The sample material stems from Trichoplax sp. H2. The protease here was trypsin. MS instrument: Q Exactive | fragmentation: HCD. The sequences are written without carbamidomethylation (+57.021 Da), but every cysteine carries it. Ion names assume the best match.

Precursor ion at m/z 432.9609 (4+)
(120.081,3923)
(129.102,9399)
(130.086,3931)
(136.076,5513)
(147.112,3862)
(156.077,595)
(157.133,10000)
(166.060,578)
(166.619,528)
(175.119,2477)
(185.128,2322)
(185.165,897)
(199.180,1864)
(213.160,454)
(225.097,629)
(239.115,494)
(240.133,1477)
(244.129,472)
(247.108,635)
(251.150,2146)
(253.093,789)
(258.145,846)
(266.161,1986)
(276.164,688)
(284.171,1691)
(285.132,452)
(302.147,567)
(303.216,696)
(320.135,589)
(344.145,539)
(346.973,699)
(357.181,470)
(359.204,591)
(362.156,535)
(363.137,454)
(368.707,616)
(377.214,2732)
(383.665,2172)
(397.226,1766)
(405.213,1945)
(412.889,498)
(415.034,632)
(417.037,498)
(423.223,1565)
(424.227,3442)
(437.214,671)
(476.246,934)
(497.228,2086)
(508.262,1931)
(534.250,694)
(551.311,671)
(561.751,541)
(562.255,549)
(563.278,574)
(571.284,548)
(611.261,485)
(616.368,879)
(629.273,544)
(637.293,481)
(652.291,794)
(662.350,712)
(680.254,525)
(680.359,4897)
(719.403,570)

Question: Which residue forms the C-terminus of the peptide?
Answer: Lysine (K)

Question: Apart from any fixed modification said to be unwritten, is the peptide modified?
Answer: No, there is none to report.

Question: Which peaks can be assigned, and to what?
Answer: imm F 120.081; y1-H2O 129.102; y1-NH3 130.086; y1 147.112; a2 225.097; b2 253.093; y2-H2O 266.161; y2 284.171; internal SHH-H2O 344.145; internal SHH 362.156; b3-H2O 363.137; b6 2+ 383.665; b8 2+ 497.228; y4 508.262; b9 2+ 561.751; b9 2+ M+1 562.255; b5-H2O 611.261; b5 629.273

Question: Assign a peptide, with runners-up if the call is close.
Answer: {"HDQFTHLNEVSHHK": 0.99}

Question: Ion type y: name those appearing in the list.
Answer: y1, y2 and y4.

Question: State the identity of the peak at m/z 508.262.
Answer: The signal at m/z 508.262 corresponds to y4, namely the last 4 residues (SHHK), charge 1+.

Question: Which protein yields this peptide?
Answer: beta-N-acetylhexosaminidase (TRIADDRAFT_2986, B3RWE7, Trichoplax adhaerens), residues 91 to 104.

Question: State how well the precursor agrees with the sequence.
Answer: Calc. m/z 432.9605, error +1.0 ppm.